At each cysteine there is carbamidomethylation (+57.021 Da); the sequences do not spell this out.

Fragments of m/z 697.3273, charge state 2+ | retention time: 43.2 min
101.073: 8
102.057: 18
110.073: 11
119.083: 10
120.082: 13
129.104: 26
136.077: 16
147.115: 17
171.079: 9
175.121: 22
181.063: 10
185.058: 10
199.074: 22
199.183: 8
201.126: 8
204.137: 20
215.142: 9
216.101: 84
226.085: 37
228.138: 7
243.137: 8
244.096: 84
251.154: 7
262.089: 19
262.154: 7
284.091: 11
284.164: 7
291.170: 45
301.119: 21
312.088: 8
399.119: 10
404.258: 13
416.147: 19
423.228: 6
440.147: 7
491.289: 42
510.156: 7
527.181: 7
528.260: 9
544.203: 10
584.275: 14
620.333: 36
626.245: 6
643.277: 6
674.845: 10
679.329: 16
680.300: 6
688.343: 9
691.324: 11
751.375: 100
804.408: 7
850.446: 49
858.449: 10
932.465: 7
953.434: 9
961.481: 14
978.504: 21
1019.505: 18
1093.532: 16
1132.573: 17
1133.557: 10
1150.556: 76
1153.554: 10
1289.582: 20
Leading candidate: NEGDQVMESLSGK (0.99)
Modified residues: none; Monoisotopic mass: 1392.6191 Da; Error: +15.0 ppm; Intensity explained: 67%; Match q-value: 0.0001; From protein: GMP synthase [glutamine-hydrolyzing] (guaA, A0AAW9K3B7); Location: 264-276; Residues the ladder does not order: N1-E2
Ions assigned: 147.115 y1, 204.137 y2, 291.170 y3, 404.258 y4, 491.289 y5, 620.333 y6, 751.375 y7, 850.446 y8, 978.504 y9, 1093.532 y10, 1150.556 y11, 244.096 b2, 301.119 b3, 416.147 b4, 544.203 b5, 643.277 b6, 129.104 y1-H2O, 961.481 y9-NH3, 226.085 b2-H2O, 284.091 b3-NH3, 399.119 b4-NH3, 527.181 b5-NH3, 626.245 b6-NH3, 216.101 a2, 201.126 int. SL, 228.138 int. QV, 101.073 Q immonium, 102.057 E immonium

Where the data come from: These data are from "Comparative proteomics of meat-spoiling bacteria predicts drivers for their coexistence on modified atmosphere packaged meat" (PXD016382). Sample conditions: material: bacterial cells; medium: meat simulation medium; time: exponential growth phase. For digestion, trypsin was used. Data were collected with HCD fragmentation on Q Exactive HF-X.